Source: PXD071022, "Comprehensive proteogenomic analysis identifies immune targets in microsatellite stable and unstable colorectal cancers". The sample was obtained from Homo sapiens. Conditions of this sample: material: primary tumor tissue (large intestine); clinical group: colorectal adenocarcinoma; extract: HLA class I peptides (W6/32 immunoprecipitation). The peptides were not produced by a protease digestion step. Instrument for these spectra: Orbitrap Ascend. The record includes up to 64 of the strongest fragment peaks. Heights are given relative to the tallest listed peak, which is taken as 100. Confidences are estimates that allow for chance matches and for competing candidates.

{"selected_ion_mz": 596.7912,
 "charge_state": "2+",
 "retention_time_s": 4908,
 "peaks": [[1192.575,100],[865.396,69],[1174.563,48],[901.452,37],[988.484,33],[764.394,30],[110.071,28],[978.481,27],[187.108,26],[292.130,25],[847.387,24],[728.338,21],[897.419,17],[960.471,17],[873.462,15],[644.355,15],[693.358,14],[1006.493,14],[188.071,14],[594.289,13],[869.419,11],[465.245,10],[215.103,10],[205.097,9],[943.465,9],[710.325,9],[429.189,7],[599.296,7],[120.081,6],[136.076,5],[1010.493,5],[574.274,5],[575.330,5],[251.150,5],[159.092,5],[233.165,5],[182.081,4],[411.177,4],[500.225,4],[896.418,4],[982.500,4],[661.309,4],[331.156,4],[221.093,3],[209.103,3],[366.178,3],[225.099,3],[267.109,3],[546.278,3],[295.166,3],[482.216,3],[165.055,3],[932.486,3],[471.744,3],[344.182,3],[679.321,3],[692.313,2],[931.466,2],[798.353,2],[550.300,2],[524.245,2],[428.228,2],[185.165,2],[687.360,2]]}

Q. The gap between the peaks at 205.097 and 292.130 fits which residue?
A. A residue mass of 87.032, that of serine (S), matches the observed gap of 87.033.

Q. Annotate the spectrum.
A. 110.071 is imm. H | 159.092 is imm. W | 187.108 is a2 | 205.097 is y1 | 209.103 is internal-AH | 215.103 is b2 | 225.099 is internal-HS | 251.150 is internal-IH | 267.109 is internal-HE | 292.130 is y2 | 366.178 is internal-HEV | 411.177 is y3-H2O | 429.189 is y3 | 465.245 is b4 | 482.216 is y4-H2O | 500.225 is y4 | 594.289 is b5 | 599.296 is y5 | 693.358 is b6 | 710.325 is y6-H2O | 728.338 is y6 | 764.394 is b7 | 847.387 is y7-H2O | 865.396 is y7 | 873.462 is a8 | 901.452 is b8 | 960.471 is y8-H2O | 978.481 is y8 | 988.484 is b9 | 1192.575 is parent

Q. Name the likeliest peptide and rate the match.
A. DVIHEVAHSW [confident]